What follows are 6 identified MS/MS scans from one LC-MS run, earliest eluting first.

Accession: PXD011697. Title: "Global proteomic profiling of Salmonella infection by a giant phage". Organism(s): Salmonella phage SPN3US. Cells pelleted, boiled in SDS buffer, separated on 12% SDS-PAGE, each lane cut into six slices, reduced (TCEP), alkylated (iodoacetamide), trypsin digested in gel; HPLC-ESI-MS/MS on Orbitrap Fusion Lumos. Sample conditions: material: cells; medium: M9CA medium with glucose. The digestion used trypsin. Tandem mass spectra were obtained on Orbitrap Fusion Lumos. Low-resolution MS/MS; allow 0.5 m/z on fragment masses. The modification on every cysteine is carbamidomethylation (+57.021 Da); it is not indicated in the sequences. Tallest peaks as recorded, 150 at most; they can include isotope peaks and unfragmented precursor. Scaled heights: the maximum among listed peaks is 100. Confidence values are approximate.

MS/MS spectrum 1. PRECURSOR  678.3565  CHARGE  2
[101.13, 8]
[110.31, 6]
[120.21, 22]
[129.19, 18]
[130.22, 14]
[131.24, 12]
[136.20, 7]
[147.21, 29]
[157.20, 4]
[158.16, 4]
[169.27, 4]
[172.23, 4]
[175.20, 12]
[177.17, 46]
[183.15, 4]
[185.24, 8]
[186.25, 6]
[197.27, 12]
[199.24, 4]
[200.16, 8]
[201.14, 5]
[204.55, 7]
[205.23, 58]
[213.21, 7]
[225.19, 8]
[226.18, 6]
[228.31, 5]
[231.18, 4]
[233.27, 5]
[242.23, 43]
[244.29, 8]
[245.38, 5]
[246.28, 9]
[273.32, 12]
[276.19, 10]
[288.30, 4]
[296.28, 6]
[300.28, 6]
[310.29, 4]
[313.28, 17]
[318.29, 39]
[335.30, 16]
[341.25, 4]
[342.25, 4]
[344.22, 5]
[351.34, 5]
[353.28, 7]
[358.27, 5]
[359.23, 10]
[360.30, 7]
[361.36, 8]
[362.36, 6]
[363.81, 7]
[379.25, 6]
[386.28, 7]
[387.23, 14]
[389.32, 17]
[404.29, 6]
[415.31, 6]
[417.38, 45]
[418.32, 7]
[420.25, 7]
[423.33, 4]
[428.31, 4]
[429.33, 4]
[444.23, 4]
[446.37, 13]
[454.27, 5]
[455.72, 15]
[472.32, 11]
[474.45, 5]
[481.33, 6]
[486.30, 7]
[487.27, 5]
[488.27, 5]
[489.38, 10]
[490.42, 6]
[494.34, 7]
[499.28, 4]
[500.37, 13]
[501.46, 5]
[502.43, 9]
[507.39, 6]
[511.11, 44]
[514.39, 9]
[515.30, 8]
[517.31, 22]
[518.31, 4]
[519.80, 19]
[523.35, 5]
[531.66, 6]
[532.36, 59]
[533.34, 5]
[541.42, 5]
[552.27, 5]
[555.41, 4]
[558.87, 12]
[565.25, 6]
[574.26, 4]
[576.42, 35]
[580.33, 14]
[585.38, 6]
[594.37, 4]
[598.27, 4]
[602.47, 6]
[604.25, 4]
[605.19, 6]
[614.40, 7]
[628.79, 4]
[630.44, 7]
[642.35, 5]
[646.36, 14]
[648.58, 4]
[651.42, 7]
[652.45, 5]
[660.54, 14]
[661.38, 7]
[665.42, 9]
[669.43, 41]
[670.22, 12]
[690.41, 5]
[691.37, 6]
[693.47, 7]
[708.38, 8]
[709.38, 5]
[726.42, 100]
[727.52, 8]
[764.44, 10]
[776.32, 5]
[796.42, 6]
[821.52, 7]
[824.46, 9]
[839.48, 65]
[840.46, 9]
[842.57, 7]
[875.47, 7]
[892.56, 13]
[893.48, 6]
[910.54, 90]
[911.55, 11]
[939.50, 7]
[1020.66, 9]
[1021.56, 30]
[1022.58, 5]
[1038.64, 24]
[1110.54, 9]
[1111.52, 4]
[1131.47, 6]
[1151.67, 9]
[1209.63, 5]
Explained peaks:
120.21 Imm-F
129.19 y1-18
147.21 y1
177.17 a2
205.23 b2
246.28 y2
300.28 b3-18
318.29 b3
335.30 y6^2
342.25 y3-18
360.30 y3
417.38 y4
428.31 b4-18
429.33 b4-17
446.37 b4
489.38 a5
500.37 b5-17
501.46 b5-17 iso1
514.39 y5-18
517.31 b5
518.31 b5 iso1
519.80 y10^2
532.36 y5
533.34 y5 iso1
576.42 y11^2
630.44 b6
726.42 y7
727.52 y7 iso1
824.46 b8
839.48 y8
840.46 y8 iso1
892.56 y9-18
910.54 y9
911.55 y9 iso1
939.50 b9
1021.56 y10-17
1022.58 y10-17 iso1
1038.64 y10
1110.54 b11
1111.52 b11 iso1
1151.67 y11
1209.63 b12
Assignment: GFLQALGHN[+0.9840]GNVK [confident]
Modified residues: deamidation on N9 | Elemental formula: C60H94N18O18 | Error: -0.7 ppm | Matched intensity: 51% | Order not shown by the fragments: G1-F2

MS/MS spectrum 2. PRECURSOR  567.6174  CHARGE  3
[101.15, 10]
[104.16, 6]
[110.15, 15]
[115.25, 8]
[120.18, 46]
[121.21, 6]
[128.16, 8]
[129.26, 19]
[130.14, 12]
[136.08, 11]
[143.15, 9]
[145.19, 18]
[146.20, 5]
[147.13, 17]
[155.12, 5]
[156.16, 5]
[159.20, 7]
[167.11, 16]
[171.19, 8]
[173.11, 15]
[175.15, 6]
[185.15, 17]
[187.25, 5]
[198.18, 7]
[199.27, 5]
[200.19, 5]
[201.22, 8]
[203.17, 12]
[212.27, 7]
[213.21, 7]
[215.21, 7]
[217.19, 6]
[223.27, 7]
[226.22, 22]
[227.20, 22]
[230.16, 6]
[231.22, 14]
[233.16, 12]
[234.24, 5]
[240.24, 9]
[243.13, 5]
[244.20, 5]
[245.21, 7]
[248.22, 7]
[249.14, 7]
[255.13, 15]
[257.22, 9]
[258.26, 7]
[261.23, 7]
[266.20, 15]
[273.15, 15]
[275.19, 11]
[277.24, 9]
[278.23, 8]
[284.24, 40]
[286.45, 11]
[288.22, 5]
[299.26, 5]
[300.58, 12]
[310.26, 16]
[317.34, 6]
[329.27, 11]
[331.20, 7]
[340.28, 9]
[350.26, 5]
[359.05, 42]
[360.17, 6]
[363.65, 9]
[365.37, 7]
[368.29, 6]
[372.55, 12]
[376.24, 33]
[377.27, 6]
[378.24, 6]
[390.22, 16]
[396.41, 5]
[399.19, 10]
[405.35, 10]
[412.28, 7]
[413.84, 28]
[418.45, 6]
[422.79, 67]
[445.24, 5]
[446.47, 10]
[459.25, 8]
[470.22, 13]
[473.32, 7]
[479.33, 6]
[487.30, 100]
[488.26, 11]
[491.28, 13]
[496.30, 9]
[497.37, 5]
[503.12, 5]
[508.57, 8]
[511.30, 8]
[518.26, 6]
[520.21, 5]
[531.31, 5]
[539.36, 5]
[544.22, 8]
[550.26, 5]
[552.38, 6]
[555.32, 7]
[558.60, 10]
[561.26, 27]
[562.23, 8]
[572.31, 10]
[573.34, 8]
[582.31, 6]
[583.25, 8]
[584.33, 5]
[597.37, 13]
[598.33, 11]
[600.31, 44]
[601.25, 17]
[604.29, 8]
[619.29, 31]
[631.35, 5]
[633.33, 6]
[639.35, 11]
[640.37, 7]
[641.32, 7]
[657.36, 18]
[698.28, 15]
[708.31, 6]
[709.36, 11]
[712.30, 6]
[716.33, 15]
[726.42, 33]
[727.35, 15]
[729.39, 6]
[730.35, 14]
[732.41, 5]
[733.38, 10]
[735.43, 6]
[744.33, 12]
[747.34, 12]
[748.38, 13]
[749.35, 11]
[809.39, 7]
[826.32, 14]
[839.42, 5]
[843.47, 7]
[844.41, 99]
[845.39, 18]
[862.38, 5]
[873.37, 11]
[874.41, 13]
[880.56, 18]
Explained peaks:
110.15 Imm-H
120.18 Imm-F
136.08 Imm-Y
147.13 y1
203.17 a2
231.22 b2
266.20 y2-18
284.24 y2
331.20 a3
359.05 b3
360.17 b3 iso1
399.19 y3
422.79 y7^2
470.22 b4-17 or y8-18^2
487.30 b4
488.26 b4 iso1
544.22 y4-18
582.31 b5-18
600.31 b5
619.29 y5
639.35 b6-18
657.36 b6
709.36 b13^2
726.42 b7-18
727.35 b7-18 iso1
729.39 y6-18
730.35 y6-17
744.33 b7
747.34 y6
844.41 y7
845.39 y7 iso1
Assignment: [+26.0157]-FGQQLGSLPQGYDHK [probable]
Modified residues: an acetaldehyde adduct on the N-terminus | Error: -0.9 ppm | Matched intensity: 41% | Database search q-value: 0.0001 | Order not shown by the fragments: F1-G2, G11-Y12

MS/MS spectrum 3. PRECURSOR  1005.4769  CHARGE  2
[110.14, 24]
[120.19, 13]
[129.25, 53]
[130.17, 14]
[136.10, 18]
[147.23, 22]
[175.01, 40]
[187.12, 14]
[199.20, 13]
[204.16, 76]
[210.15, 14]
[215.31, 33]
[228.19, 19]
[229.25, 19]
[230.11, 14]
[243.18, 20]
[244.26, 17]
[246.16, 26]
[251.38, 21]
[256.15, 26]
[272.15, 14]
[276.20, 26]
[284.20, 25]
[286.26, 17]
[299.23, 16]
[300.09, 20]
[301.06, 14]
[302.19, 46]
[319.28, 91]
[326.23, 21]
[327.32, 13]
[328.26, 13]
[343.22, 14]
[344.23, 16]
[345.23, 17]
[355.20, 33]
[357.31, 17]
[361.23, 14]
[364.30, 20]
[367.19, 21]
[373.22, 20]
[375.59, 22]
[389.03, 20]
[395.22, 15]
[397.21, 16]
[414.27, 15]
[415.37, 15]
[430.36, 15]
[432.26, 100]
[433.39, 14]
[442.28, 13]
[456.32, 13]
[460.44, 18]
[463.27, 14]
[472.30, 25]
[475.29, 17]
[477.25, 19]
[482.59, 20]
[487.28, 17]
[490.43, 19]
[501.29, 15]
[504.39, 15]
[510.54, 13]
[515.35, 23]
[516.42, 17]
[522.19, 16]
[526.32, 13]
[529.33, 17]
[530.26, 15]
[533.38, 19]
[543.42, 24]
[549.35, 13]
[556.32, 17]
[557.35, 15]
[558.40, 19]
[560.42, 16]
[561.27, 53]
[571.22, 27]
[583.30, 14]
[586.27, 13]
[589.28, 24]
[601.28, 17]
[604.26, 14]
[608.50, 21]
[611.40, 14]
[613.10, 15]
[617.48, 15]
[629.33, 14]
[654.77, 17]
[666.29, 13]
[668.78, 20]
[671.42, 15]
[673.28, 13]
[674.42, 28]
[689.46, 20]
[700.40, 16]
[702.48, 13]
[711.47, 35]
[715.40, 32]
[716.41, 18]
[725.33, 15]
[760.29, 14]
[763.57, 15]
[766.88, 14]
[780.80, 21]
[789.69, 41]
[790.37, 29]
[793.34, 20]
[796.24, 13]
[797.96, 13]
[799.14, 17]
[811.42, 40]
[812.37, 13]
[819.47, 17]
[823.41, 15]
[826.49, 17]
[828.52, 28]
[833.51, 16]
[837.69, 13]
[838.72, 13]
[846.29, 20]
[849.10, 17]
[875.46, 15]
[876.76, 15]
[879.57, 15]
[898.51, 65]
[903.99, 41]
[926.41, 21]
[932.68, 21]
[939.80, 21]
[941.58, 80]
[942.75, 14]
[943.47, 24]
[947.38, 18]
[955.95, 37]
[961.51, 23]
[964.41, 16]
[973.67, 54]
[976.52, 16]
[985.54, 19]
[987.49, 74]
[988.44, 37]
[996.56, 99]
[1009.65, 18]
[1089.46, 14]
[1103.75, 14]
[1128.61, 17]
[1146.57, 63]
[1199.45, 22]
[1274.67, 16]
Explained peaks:
110.14 Imm-H
120.19 Imm-F
136.10 Imm-Y
147.23 y1
187.12 a2 or y2-17
204.16 y2
215.31 b2
284.20 b3-18
302.19 b3
319.28 y3
345.23 a4
355.20 b4-18
373.22 b4
414.27 y4-18
432.26 y4
433.39 y4 iso1
442.28 b5-18
561.27 y5
571.22 b6-18
589.28 b6
674.42 y6
711.47 y12^2
811.42 y7
812.37 y7 iso1
898.51 y16^2
903.99 b16^2
926.41 y8
955.95 y17^2
996.56 p-18^2
1089.46 y9
1146.57 y10
1199.45 b11
1274.67 y11
Assignment: VDSASEFKGYDHLELN[+0.9840]GK [confident]
Modified residues: deamidation on N16 | Elemental formula: C88H132N22O32 | Error: +0.7 ppm | Matched intensity: 34% | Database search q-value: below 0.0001 | Order not shown by the fragments: S5-E6

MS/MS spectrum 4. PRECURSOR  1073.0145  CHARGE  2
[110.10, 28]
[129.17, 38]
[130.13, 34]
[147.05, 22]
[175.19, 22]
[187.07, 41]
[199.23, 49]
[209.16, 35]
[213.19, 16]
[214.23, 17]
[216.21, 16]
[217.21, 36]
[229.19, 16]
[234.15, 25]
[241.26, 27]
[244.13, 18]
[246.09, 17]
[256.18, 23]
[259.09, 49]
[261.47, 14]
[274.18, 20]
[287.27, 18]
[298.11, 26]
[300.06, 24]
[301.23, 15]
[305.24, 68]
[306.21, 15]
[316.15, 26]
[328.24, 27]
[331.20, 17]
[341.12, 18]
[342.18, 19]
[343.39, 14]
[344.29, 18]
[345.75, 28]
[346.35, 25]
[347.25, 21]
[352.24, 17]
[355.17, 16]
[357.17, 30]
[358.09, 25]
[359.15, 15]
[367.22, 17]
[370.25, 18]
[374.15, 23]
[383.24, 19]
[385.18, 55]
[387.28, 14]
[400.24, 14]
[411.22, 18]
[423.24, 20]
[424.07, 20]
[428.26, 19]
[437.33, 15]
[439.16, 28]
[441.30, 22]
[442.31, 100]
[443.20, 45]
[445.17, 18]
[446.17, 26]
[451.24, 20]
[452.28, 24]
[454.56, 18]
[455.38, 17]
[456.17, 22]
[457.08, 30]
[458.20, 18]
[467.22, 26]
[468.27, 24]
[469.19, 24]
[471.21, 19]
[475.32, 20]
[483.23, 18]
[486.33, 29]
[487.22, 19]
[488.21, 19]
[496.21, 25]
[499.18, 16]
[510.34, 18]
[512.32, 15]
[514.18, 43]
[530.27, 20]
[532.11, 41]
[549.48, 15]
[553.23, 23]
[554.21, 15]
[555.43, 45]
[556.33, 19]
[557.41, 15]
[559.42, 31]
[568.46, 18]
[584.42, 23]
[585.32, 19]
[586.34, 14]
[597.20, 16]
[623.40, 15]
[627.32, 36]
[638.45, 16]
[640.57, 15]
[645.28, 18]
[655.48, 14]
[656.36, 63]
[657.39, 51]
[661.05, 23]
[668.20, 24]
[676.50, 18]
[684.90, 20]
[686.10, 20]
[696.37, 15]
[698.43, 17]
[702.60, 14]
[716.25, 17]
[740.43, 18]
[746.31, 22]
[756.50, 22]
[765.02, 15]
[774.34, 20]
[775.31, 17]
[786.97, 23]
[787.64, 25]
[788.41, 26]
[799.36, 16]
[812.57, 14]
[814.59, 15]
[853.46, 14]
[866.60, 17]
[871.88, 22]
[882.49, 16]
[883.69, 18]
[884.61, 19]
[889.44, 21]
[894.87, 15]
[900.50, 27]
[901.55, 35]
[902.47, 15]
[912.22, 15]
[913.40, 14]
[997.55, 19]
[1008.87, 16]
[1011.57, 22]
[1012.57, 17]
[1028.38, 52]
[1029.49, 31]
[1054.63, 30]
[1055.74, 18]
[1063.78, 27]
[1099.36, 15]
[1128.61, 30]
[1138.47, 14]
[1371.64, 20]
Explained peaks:
110.10 Imm-H
129.17 y1-18
147.05 y1
187.07 b2
234.15 y2
246.09 a3
256.18 b3-18
274.18 b3
305.24 y3
385.18 b4-18
442.31 y4
514.18 b5-18
532.11 b5
555.43 y5
556.33 y5 iso1
656.36 y6
661.05 b6
746.31 a7
774.34 b7
889.44 b8
900.50 y8
1028.38 y9
1029.49 y9 iso1
1063.78 p-18^2
Assignment: GESEEELDQVQLMTLHASK picked at isotope +1 [probable]
Modified residues: none | Elemental formula: C89H146N24O35S | Matched intensity: 25% | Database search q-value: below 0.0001 | Order not shown by the fragments: G1-E2, Q9-V10, L12-M13

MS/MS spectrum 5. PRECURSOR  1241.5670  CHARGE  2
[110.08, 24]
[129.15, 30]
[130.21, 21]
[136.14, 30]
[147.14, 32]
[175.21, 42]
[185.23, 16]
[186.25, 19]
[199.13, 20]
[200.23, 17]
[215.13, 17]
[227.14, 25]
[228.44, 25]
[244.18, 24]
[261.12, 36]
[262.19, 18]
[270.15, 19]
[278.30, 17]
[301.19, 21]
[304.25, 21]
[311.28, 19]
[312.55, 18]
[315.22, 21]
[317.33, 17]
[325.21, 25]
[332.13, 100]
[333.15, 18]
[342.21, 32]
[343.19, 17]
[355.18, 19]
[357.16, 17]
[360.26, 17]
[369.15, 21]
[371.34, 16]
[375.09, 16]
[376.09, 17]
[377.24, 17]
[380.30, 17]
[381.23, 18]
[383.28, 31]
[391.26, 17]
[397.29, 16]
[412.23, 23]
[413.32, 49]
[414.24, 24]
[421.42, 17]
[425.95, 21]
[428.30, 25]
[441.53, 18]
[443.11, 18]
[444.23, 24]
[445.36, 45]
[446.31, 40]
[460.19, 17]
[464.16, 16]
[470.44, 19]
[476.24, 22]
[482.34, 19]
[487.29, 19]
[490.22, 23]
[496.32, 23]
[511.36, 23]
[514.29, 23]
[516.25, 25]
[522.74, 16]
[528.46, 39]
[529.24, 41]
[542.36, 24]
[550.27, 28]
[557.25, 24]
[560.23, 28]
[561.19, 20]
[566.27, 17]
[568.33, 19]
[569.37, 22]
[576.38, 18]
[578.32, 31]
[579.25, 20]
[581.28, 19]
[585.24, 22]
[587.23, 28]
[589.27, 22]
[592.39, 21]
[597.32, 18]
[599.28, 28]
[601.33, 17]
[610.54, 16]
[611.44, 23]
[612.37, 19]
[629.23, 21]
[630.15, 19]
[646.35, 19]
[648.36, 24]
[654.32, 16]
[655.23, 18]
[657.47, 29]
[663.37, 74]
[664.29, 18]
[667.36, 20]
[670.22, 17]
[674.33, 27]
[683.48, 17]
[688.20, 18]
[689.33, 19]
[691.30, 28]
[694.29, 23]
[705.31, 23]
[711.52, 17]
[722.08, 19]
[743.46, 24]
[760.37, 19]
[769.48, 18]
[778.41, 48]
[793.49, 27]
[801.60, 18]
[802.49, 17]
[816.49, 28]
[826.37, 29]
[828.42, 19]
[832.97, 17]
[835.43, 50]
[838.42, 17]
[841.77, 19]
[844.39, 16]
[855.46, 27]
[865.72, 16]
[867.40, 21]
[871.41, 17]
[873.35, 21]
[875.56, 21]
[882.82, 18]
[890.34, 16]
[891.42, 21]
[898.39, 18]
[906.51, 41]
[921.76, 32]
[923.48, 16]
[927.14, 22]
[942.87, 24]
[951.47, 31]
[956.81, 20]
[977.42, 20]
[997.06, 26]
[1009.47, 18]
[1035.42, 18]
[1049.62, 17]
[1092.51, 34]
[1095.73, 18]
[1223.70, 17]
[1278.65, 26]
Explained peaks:
129.15 y1-18
147.14 y1
261.12 y2
332.13 y3
445.36 y4
566.27 a5
592.39 y5
646.35 y6-17
663.37 y6
664.29 y6 iso1
691.30 b6-17
760.37 y7-18
778.41 y7
835.43 y8
838.42 b7-17
906.51 y9
977.42 y10
1092.51 y11
1278.65 y13
Assignment: YSETLNM[+15.9949]TTFGEDAAGDAFIANK [probable]
Modified residues: oxidation on M7 | Elemental formula: C107H160N26O40S | Error: +7.6 ppm | Matched intensity: 19% | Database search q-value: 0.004 | Order not shown by the fragments: Y1-F10, G11-E12

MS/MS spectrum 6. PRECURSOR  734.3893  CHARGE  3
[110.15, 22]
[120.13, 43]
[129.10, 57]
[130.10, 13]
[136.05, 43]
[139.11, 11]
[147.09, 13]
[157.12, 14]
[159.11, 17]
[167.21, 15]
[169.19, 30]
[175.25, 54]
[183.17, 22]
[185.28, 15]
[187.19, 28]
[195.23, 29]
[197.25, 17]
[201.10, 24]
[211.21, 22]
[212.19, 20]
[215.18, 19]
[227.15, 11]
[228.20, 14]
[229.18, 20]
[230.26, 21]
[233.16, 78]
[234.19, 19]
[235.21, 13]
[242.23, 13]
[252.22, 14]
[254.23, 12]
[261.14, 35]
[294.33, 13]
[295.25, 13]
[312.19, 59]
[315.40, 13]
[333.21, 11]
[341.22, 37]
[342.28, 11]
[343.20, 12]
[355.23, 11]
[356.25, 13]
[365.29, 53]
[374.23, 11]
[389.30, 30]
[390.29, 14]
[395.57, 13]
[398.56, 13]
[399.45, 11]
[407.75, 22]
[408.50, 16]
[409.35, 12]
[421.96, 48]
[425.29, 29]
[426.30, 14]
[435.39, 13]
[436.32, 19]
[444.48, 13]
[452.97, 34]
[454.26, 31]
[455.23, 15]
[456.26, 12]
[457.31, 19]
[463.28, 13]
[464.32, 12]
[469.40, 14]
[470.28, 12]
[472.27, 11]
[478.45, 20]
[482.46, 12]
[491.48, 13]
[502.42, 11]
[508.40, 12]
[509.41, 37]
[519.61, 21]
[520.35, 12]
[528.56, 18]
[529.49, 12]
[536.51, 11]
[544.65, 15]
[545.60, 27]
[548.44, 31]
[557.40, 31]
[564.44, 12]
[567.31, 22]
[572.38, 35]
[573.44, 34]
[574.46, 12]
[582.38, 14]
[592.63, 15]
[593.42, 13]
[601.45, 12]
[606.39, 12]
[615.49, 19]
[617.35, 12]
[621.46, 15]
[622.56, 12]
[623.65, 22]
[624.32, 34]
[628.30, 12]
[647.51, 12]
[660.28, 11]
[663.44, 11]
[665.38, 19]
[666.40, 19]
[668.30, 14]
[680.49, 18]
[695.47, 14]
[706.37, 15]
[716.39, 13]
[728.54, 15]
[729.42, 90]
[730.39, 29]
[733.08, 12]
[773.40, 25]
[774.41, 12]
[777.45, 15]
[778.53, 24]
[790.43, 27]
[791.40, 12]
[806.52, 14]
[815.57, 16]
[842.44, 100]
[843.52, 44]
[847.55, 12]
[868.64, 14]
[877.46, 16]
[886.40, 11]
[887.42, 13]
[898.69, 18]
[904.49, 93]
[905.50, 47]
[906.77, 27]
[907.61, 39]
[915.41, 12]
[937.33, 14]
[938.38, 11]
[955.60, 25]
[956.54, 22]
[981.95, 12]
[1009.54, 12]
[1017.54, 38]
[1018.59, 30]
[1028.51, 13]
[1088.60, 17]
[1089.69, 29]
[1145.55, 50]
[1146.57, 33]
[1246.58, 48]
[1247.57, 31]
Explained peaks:
110.15 Imm-H
120.13 Imm-F
175.25 y1
195.23 b3^2
233.16 a2
261.14 b2
312.19 y2
365.29 b6^2
389.30 b3
421.96 b7^2
425.29 y3
452.97 y6^2
454.26 y11^3
478.45 b8^2
509.41 y7^2
548.44 b10-18^2
557.40 b10^2
572.38 y4
624.32 y10^2
680.49 y11^2
706.37 b13^2
729.42 b6
730.39 b6 iso1
773.40 y5-17
774.41 y5-17 iso1
790.43 y5
791.40 y5 iso1
815.57 b14^2
842.44 b7
843.52 b7 iso1
886.40 y6-18
887.42 y6-17
904.49 y6
905.50 y6 iso1
955.60 b8
1017.54 y7
1018.59 y7 iso1
1088.60 y8
1145.55 y9
1146.57 y9 iso1
1246.58 y10
1247.57 y10 iso1
Assignment: M[+15.9949]LKPNELITGALNW[+31.9898]FLHR [probable]
Modified residues: oxidation on M1 and dioxidation on W14 | Elemental formula: C100H157N27O27S | Error: -0.1 ppm | Matched intensity: 47% | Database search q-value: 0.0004 | Protein match: Uncharacterized protein (SPN3US_0208, G5DEV1) | Order not shown by the fragments: M1-L2, P4-E6